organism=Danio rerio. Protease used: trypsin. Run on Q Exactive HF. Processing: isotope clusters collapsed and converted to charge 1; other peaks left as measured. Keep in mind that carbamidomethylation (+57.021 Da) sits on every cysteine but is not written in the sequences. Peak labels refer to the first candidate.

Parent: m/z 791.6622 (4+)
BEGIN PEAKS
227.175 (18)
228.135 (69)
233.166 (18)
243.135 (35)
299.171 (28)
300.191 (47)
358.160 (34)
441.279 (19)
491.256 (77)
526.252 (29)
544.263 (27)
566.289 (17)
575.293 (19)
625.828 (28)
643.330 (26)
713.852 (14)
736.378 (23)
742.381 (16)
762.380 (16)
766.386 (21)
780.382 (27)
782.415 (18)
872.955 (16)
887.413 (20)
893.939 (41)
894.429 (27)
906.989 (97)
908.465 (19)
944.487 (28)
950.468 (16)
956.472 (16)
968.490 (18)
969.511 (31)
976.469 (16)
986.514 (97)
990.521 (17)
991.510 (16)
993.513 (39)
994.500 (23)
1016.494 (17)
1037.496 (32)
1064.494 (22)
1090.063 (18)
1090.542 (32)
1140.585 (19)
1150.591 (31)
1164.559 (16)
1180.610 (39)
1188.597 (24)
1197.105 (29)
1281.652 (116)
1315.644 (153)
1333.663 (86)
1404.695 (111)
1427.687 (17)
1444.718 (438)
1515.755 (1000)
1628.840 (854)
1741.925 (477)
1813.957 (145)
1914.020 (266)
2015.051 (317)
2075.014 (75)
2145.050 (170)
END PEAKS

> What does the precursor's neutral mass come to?
Computed: 3162.620 Da. Method: (m/z − 1.00728) × 4.

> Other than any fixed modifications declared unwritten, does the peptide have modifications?
No reportable modification.

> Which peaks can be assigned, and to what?
y4 491.256; y6 762.380; y10 1180.610; y11 1281.652; y12 1444.718; y13 1515.755; y14 1628.840; y15 1741.925; y16++ 906.989; y17 1914.020; y18 2015.051; y21++ 1197.105; b3 300.191; b5 544.263; b6 643.330; b9 986.514; b10++ 575.293; y12-NH3 1427.687; y12-H2O++ 713.852; y21-NH3++ 1188.597; b5-H2O 526.252; b10-H2O++ 566.289; b12-H2O 1333.663; b13-H2O 1404.695; int LL 227.175; int IE 243.135; int IED 358.160

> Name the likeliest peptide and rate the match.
{"SVIEDVKNTYTTALLAYTFSLARDTNTR": "99%"}

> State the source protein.
Alpha-2-macroglobulin-like isoform X1 (a2m2f, A0A8M1PZW5), residues 1126 to 1153 (other genes whose proteins hold it: 2).

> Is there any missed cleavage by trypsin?
The peptide has 2, after K7 and R23.

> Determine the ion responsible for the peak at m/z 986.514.
The annotation at m/z 986.514 is b9, which stands for the first 9 residues (SVIEDVKNT), charge 1+.